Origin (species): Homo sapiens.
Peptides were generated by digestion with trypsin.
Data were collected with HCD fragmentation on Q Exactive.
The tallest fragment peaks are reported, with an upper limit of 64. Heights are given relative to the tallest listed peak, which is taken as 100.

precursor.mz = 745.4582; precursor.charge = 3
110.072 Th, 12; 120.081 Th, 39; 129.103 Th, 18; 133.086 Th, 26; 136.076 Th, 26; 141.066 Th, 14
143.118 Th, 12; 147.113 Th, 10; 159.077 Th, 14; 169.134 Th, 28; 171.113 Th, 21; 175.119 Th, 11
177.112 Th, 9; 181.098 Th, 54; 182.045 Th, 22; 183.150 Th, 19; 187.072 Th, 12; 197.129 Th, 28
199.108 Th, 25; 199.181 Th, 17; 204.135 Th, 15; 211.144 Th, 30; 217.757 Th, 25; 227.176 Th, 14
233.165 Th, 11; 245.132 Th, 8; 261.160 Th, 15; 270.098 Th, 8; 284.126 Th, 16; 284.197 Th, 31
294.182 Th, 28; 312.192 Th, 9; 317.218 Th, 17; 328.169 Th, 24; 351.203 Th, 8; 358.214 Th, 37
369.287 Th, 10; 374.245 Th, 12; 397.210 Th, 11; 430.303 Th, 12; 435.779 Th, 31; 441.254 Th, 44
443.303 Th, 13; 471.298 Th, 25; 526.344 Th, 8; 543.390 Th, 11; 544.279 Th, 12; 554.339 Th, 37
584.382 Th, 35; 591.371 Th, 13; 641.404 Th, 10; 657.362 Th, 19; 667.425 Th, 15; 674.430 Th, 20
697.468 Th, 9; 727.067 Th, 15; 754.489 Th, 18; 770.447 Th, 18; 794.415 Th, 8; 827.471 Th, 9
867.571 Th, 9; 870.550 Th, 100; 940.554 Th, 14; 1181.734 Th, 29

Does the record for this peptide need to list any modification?
No modifications to list.

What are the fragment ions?
147.113 = y1 +K | 204.135 = y2 +G | 317.218 = y3 +L | 430.303 = y4 +I | 543.390 = y5 +L | 674.430 = y6 +M | 870.550 = y8 +PV | 435.779 = y8^2+ | 1181.734 = y11 +PTI | 591.371 = y11^2+ | 187.072 = b2 +AD | 284.126 = b3 +P | 397.210 = b4 +L | 544.279 = b5 +F | 657.362 = b6 +L | 770.447 = b7 +L | 940.554 = b9 +IG | 129.103 = y1-H2O | 667.425 = y13-H2O^2+ | 159.077 = a2 | 284.197 = int. LIG | 294.182 = int. LPT-H2O | 312.192 = int. LPT | 328.169 = int. PVM | 358.214 = int. PLF | 374.245 = int. LFL | 441.254 = int. IPVM | 471.298 = int. PLFL | 554.339 = int. PVMLI | 584.382 = int. PLFLL | 697.468 = int. PLFLLI | 120.081 = immonium F

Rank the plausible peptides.
ADPLFLLIGLPTIPVMLILGK (0.99)